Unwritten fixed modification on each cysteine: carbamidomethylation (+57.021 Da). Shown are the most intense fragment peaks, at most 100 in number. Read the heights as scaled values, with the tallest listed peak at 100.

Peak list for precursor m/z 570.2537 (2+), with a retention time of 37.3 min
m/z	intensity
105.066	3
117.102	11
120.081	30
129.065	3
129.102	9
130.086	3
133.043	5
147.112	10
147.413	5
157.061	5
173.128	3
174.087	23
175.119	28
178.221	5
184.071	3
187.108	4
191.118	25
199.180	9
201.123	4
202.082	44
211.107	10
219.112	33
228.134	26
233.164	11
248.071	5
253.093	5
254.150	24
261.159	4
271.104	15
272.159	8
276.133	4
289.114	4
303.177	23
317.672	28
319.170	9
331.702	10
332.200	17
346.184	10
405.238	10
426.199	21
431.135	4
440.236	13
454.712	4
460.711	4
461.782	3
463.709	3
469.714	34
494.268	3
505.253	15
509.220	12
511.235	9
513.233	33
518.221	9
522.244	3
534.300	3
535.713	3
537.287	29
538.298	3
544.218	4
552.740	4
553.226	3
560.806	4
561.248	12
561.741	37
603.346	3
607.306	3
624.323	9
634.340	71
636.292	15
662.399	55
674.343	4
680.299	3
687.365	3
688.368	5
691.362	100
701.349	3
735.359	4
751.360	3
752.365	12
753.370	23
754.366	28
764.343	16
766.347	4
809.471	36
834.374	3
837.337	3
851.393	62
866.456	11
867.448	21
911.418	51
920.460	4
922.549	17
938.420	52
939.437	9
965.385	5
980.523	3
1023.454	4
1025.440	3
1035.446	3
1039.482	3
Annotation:
immonium C(cam)	133.043
a2+	174.087
y1+	175.119
b2-H2O+	184.071
b2+	202.082
int. SC	248.071
b3-H2O+	271.104
b3+	289.114
y2+	303.177
y5++	317.672
y6++	346.184
y7++	426.199
b4-H2O+	431.135
y3+	440.236
y8-H2O++	460.711
y8++	469.714
y9++	513.233
y4+	537.287
y4+ isotope	538.298
precursor-H2O++	561.248
precursor-NH3++	561.741
y5+	634.340
y6-NH3+	674.343
y6+	691.362
y7-NH3+	834.374
b8+	837.337
y7+	851.393
y8+	938.420
y8+ isotope	939.437
b9+	965.385
Peptide: NSSCGPPHQR
Conf.: 99%
Bonds covered: 9 of 9 | Residues whose order the peaks leave open: none

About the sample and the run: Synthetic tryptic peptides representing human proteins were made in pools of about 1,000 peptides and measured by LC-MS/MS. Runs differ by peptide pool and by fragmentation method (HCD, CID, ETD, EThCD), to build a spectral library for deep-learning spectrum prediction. Conditions of this sample: run type: standard; material: synthetic tryptic peptide pool. Setup: Orbitrap Fusion ETD, HCD. Source: synthetic peptides.